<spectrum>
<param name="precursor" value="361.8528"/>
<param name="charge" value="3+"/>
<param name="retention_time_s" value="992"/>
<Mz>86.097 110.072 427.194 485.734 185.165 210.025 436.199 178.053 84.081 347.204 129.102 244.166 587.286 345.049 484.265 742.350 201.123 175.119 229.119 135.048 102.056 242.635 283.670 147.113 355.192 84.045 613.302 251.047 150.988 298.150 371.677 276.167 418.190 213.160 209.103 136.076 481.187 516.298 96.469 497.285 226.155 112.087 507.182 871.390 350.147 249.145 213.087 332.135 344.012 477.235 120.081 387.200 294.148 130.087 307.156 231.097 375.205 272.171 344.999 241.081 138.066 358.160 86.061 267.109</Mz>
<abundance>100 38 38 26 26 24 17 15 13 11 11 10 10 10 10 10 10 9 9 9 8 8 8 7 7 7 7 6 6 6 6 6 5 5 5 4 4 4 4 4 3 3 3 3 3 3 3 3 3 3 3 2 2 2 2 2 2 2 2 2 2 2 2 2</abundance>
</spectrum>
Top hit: IVEEEHATR
Confidence in the match: high, 99%
Other contenders: n/a
PTMs: none
Mass error: +0.9 ppm
Explained intensity: 64%
Bonds covered: 8 of 8
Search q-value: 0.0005
From protein: MICOS complex subunit MIC60 (WBGene00099907, A0A8R1YAP5)
Species: Pristionchus pacificus
Peaks accounted for: y1 175.12, y2 276.17, y3 347.20, y4 484.27, y4 2+ 242.64, y5 613.30, y5 2+ 307.16, y6 742.35, y6 2+ 371.68, y7 871.39, y7 2+ 436.20, y8 2+ 485.73, b2 213.16, y5-H2O 2+ 298.15, y7-H2O 2+ 427.19, a2 185.17, VE-CO internal 201.12, HA internal 209.10, VE internal 229.12, EH internal 267.11, VEE internal 358.16, immonium E-H2O 84.05, immonium L/I 86.10, immonium E 102.06, immonium H 110.07, immonium R-NH3 112.09

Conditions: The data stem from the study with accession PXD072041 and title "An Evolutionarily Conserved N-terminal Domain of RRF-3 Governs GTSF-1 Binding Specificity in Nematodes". Organisms in this study: Caenorhabditis briggsae and Pristionchus pacificus. Recorded for this sample: material: whole animals (gravid adults); genotype: wild type; treatment: IgG control (rabbit IgG); time: adult; extract: immunoprecipitation. Protein digestion was performed with trypsin. Fragmentation was carried out by HCD, with Q Exactive Plus as the instrument.